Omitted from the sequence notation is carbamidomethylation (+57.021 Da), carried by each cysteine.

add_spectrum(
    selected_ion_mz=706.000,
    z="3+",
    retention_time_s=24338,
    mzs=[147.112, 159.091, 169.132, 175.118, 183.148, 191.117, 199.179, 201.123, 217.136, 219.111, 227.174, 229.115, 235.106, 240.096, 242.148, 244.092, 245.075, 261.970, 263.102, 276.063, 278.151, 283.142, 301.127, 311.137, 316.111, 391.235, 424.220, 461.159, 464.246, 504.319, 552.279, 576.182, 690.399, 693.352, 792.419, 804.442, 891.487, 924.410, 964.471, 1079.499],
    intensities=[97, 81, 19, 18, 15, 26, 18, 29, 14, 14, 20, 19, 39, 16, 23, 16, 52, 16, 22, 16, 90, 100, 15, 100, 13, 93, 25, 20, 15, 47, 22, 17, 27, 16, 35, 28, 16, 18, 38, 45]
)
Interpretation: YFLQGADELDCNWILMK
How sure: 0.99
Modifications: only the fixed ones | Calculated monoisotopic mass: 2114.9805 Da | Backbone bonds with an ion: 12 of 16 | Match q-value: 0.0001 | From protein: Xaa-Pro aminopeptidase 1 (TRIADDRAFT_64367, B3SBN7) | Order taken from the database: Y1-F2, G5-E8
Explained peaks: 147.112 y1, 159.091 imm W, 199.179 int(IL-CO), 201.123 int(LD-CO), 227.174 int(IL), 229.115 int(LD), 242.148 int(LQ), 244.092 int(GAD), 245.075 int(DE), 276.063 int(DC), 278.151 y2, 283.142 a2, 301.127 int(NW), 311.137 b2, 316.111 int(ADE), 391.235 y3, 424.220 b3, 461.159 int(CNW), 504.319 y4, 552.279 b4, 576.182 int(DCNW), 690.399 y5, 804.442 y6, 924.410 b8, 964.471 y7, 1079.499 y8

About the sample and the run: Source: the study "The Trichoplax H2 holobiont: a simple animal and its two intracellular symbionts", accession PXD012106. The sample comes from Trichoplax sp. H2. Metaproteomics of whole Trichoplax H2 animals hosting two intracellular bacterial symbionts. Pooled samples of 10 or 30 individuals were analysed to characterise symbiont physiology. No experimental contrast between conditions is designed. Conditions of this sample: material: whole animals. Protease for the digest: trypsin. These are HCD spectra acquired on Q Exactive.